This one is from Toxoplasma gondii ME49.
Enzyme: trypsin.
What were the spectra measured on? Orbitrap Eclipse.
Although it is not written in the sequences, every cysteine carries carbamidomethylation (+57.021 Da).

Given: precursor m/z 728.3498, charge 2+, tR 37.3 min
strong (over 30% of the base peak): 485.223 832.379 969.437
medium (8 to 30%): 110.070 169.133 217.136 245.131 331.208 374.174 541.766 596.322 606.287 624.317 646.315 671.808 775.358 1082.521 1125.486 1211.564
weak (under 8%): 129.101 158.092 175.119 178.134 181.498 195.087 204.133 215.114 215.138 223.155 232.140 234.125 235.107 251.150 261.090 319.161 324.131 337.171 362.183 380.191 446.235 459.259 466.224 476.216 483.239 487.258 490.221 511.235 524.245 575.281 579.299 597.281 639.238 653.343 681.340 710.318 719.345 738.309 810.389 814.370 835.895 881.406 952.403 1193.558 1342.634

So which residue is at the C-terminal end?
R, that is, arginine.

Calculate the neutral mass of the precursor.
From (m/z − 1.00728) × 2 we get 1454.685 Da.

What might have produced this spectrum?
LMELHGEAEDVGR
Certainty: 99%

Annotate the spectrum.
{"110.07": "imm H", "158.09": "y1-NH3", "175.12": "y1", "195.09": "internal HG", "215.11": "y2-NH3", "217.14": "a2", "223.16": "internal LH-CO", "232.14": "y2", "245.13": "b2", "251.15": "internal LH", "261.09": "internal ME", "324.13": "internal HGE", "331.21": "y3", "362.18": "internal ELH-H2O", "374.17": "b3", "380.19": "internal ELH", "446.24": "y4", "476.22": "y9-H2O++", "485.22": "y9++", "487.26": "b4", "511.24": "internal MELH", "541.77": "y10++", "575.28": "y5", "596.32": "a5", "597.28": "y11-H2O++", "606.29": "y11++", "624.32": "b5", "646.32": "y6", "653.34": "a6", "671.81": "y12++", "681.34": "b6", "719.35": "prec-H2O++", "775.36": "y7", "814.37": "y8-H2O", "832.38": "y8", "952.40": "y9-NH3", "969.44": "y9", "1082.52": "y10", "1125.49": "b10", "1193.56": "y11-H2O", "1211.56": "y11"}

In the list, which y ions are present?
y1, y2, y3, y4, y5, y6, y7, y8, y9, y10, y11 and y12.

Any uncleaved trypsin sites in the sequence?
There are none.